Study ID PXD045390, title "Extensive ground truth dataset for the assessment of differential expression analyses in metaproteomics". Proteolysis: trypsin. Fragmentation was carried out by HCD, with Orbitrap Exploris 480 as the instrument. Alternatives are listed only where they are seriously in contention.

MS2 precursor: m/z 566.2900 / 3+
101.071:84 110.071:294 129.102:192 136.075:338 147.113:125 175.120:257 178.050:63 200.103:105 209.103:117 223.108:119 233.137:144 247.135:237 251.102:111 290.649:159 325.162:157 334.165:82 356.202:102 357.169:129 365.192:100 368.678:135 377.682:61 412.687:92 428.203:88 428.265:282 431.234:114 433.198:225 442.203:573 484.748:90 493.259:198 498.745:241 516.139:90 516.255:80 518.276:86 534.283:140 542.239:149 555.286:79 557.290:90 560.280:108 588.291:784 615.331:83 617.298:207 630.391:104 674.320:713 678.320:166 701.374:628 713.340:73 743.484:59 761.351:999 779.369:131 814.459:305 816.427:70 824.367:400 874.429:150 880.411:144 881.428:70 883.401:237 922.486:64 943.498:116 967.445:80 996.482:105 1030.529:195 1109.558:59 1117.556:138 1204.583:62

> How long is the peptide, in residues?
16 residues in total.

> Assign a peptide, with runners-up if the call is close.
{"RAAGHSSSEIIC[Carbamidomethyl]GPVR": "confident, 99%"}

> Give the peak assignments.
{"y(1)": 175.12, "y(4)": 428.27, "y(5)": 588.29, "y(6)": 701.37, "y(7)": 814.46, "y(8)": 943.50, "y(9)": 1030.53, "y(10)": 1117.56, "y(11)": 1204.58, "b(4)": 356.20, "b(5)": 493.26, "b(5)²⁺": 247.14, "b(6)²⁺": 290.65, "b(7)²⁺": 334.17, "b(8)²⁺": 377.68, "b(9)": 883.40, "b(9)²⁺": 442.20, "b(10)": 996.48, "b(10)²⁺": 498.75, "b(11)": 1109.56, "b(11)²⁺": 555.29, "b(7)-H2O²⁺": 325.16, "b(8)-H2O²⁺": 368.68, "b(9)-H2O²⁺": 433.20, "parent-H2O³⁺": 560.28, "int AAG": 200.10, "Imm-H": 110.07}
Probable co-eluting peptide: YSTTGEVAM[Oxidation]R (2+, m/z 565.76): b(2) 251.10, y(6) 678.32, y(7) 779.37, y(8) 880.41, y(9) 967.45